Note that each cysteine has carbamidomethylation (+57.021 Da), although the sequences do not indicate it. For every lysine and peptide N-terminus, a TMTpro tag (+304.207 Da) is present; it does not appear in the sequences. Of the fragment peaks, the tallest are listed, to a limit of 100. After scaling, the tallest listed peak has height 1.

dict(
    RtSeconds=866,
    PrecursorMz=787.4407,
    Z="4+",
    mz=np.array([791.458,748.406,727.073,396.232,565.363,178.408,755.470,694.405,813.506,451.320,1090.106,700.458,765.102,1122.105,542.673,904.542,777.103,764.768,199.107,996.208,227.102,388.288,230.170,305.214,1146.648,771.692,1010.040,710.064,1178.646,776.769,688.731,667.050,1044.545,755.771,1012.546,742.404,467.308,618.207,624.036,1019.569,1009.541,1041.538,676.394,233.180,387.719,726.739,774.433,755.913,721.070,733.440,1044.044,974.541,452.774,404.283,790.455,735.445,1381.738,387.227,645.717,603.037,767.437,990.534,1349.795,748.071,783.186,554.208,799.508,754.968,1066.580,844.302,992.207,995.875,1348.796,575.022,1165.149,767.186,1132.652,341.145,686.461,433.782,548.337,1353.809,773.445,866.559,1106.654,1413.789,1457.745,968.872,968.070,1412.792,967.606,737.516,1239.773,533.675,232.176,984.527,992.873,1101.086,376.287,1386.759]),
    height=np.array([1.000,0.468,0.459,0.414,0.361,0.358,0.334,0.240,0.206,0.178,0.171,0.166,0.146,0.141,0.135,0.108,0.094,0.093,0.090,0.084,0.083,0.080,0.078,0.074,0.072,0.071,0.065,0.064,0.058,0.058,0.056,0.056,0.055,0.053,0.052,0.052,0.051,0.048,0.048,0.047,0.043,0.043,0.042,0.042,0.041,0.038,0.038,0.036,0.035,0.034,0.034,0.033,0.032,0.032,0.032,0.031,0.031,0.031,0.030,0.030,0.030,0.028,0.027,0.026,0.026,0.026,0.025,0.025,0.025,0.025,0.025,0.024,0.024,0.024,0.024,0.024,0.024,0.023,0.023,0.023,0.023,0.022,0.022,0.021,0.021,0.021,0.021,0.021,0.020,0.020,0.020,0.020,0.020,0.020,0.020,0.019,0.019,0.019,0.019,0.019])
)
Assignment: KETKPEPM[+15.9949]EEDLPENK [0.99]
Chemical formula: C113[13C]28H232N24[15N]8O44S; Bond coverage: 14 of 15; Observed mass: 3145.734 Da; Order not fixed by the main ion series: P5-E6
Ions assigned: 199.107 = int(PE-CO) | 227.102 = int(PE) | 305.214 = whole tag | 341.145 = int(PEN) | 387.227 = y4-H2O++ | 387.719 = y4-NH3++ | 396.232 = y4++ | 433.782 = b2++ | 451.320 = y1+ | 452.774 = y5++ | 467.308 = b4+++ | 542.673 = b6+++ | 548.337 = y2-NH3+ | 565.363 = y2+ | 575.022 = b7+++ | 618.207 = int(PM[+15.9949]EED) | 624.036 = b8+++ | 667.050 = b9+++ | 676.394 = y3-H2O+ | 694.405 = y3+ | 700.458 = b4++ | 710.064 = b10+++ | 737.516 = b1+ | 748.406 = b11+++ | 773.445 = y4-H2O+ | 774.433 = y4-NH3+ | 783.186 = p-NH3++++ | 791.458 = y4+ | 813.506 = b6++ | 866.559 = b2+ | 904.542 = y5+ | 967.606 = b3+ | 1019.569 = y6+ | 1122.105 = b11++ | 1178.646 = b12++ | 1457.745 = y10-CH4SO+

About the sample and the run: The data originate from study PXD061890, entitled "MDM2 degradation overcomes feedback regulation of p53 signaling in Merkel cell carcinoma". The sample derives from Homo sapiens. Digestion: trypsin. Fragmentation was carried out by HCD, with Orbitrap Fusion Lumos as the instrument.